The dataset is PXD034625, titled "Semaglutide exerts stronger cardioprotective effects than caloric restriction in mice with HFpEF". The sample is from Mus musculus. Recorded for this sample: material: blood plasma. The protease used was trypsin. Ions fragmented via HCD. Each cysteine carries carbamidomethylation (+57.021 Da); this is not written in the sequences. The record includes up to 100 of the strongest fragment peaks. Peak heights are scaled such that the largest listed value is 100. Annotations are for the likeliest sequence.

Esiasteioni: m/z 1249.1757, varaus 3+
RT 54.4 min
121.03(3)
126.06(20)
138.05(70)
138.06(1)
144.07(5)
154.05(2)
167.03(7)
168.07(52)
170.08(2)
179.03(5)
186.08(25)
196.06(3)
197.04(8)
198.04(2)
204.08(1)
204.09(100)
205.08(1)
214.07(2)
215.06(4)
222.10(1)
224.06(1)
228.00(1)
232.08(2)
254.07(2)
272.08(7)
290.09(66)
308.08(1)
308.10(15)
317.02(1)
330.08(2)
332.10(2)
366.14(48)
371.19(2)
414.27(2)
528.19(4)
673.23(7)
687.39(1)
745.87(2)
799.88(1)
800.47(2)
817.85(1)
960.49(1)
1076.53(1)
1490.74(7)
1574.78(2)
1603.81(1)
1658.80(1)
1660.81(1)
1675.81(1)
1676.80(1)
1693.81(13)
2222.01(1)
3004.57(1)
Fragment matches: 414.27: y4; 687.39: y6 +CI; 800.47: y7 +L; 138.05: HexNAc fragment; 144.07: HexNAc fragment; 168.07: HexNAc-2H2O; 186.08: HexNAc-H2O; 204.09: HexNAc; 290.09: NeuGc-H2O; 308.10: NeuGc; 366.14: HexHexNAc; 528.19: Hex2HexNAc; 745.87: Y0++; 1490.74: Y0; 1693.81: Y1
Rank 1: N(HexNAc4Hex7NeuGc1)STLCDLCIGPLK as its M+1 isotope
Conf.: fairly high, 90%
Modifications: an N-glycan of composition HexNAc4Hex7NeuGc1 on N1
Intensity explained: 79%
Observed mass: 3744.505 Da (M+1 peak)